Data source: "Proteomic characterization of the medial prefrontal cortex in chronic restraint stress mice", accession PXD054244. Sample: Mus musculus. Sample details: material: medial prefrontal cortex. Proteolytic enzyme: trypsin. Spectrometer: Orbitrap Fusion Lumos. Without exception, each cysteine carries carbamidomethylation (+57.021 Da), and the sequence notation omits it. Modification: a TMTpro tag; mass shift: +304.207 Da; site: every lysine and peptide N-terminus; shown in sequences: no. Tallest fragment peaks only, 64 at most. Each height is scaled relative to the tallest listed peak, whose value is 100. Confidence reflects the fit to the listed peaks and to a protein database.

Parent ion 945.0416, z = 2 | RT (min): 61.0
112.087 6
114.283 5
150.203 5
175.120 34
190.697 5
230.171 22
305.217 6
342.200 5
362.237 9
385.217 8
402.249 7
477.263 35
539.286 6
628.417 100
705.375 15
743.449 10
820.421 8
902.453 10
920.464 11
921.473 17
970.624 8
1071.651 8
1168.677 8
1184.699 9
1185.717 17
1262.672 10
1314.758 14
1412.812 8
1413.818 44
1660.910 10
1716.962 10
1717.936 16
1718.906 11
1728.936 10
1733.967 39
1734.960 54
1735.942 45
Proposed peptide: GDVENTILDILGGLR
Assignment confidence: 0.99
Also possible: none
PTMs: only the fixed ones; Monoisotopic mass: 1888.0590 Da; Intensity explained: 42%; Bond coverage: 8 of 14; Protein: GMP reductase 1 (Gmpr, Q9DCZ1); Organism: Mus musculus; Observed mass: 1888.069 Da
Labelled peaks: {"175.120": "y1", "402.249": "y4", "628.417": "y6", "743.449": "y7", "1184.699": "y11", "1412.812": "y13", "362.237": "b1", "477.263": "b2", "705.375": "b4", "920.464": "b6", "385.217": "y4-NH3", "902.453": "b6-H2O", "342.200": "int. ILD", "112.087": "imm. R-NH3", "305.217": "intact tag"}